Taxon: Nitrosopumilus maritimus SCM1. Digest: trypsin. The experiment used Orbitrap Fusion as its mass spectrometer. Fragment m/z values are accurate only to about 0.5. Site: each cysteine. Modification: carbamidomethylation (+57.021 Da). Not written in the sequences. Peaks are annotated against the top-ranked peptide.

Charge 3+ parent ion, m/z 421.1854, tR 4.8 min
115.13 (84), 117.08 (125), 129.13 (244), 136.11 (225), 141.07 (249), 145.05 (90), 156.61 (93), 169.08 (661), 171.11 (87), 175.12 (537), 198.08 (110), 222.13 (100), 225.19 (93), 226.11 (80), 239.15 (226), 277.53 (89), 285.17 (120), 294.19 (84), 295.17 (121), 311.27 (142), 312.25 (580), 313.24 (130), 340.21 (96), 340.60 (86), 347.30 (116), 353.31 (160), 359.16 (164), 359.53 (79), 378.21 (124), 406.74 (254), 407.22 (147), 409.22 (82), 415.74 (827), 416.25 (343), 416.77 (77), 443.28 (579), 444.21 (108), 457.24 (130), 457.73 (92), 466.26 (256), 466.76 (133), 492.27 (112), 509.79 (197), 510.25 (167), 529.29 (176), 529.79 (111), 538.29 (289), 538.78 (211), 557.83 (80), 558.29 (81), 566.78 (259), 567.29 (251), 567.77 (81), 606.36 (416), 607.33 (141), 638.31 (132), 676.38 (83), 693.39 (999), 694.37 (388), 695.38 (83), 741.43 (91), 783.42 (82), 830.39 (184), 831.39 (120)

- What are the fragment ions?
  y1 +R: 175.12
y2 +H: 312.25
y3 +M: 443.28
y4 +Y: 606.36
y5 +S: 693.39
y5^2: 347.30
y6 +H: 830.39
y6^2: 415.74
y7^2 +T: 466.26
y8^2 +S: 509.79
y9^2 +G: 538.29
y9^3: 359.53
y10^2 +G: 566.78
b6^2: 285.17
y2-H2O: 294.19
y2-NH3: 295.17
b2-H2O: 169.08
b7-H2O: 638.31
Y immonium: 136.11
y3 M+1: 444.21
y4 M+1: 607.33
y5 M+1: 694.37
y6 M+1: 831.39

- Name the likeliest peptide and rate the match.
  1. EGGSTHSYMHR (99%)

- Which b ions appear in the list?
  b6.

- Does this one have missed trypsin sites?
  None present.